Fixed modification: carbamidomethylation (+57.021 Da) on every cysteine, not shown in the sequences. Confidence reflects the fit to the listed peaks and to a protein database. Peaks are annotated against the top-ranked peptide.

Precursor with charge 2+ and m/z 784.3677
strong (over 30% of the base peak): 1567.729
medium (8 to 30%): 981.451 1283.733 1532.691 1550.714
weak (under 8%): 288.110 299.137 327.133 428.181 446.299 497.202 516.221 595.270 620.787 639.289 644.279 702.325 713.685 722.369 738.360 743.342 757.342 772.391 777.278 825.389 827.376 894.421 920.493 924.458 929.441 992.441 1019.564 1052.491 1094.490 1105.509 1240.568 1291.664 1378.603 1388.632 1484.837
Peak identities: b5 at 516.22, y5 at 639.29, b6 at 644.28, y6 at 738.36, b7 at 743.34, y7 at 825.39, y8 at 924.46, b9 at 929.44, precursor at 1567.73
Peptide call: GHSAYQVSVCAFNK [90%]
PTMs: only the fixed ones | Formula: C68H102N20O21S | Monoisotopic mass: 1566.7249 Da | Matched intensity: 47% | Cleavages seen: 5 of 13 | Neutral mass: 1566.721 Da | Specificity: one end was not made by the enzyme | Residues the ladder does not order: G1-Y5, C10-K14

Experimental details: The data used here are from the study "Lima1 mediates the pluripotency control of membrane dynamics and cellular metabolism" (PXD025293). Source organism: Mus musculus. Proteolytic enzyme: trypsin. The mass spectrometer used for acquisition was timsTOF Pro. Fragment m/z values are singly charged equivalents where a charge could be assigned, and as recorded otherwise.